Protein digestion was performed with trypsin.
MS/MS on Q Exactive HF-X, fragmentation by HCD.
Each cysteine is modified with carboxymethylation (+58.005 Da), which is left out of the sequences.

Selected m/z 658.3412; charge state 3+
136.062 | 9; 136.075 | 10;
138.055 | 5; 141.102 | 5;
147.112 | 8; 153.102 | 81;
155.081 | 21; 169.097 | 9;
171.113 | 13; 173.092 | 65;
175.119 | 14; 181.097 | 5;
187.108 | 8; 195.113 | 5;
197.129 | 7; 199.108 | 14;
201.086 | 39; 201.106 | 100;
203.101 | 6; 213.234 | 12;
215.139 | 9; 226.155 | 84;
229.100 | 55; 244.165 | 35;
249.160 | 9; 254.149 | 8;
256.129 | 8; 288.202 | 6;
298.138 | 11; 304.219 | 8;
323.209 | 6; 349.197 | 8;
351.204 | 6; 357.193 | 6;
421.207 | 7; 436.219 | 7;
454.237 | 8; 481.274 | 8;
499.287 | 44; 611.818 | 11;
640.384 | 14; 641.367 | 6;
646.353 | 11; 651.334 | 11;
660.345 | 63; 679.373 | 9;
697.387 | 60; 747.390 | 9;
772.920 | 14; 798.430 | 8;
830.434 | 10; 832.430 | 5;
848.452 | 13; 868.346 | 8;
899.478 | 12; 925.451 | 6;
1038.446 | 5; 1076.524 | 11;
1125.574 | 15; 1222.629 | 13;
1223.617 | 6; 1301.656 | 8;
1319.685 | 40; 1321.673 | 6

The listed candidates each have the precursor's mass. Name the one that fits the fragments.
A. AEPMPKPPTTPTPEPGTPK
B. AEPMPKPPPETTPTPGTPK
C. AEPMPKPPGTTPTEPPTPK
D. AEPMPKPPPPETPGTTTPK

(B)

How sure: near certain, 99%
Annotated peaks: 147.112: y1 +K; 244.165: y2 +P; 499.287: y5 +PGT; 697.387: y7 +PT; 349.197: y7²⁺; 798.430: y8 +T; 899.478: y9 +T; 1125.574: y11 +PE; 1222.629: y12 +P; 611.818: y12²⁺; 1319.685: y13 +P; 660.345: y13²⁺; 772.920: y15²⁺ +PK; 201.086: b2 +AE; 298.138: b3 +P; 226.155: y2-H2O; 481.274: y5-H2O; 679.373: y7-H2O; 651.334: y13-H2O²⁺; 173.092: a2; 155.081: int PG; 171.113: int TP-CO; 181.097: int TP-H2O; 195.113: int PP; 199.108: int TP; 201.106: int PM-CO; 203.101: int TT; 229.100: int PM; 256.129: int TPG; 323.209: int PKP; 357.193: int MPK; 421.207: int PPPE; 646.353: int PKPPPE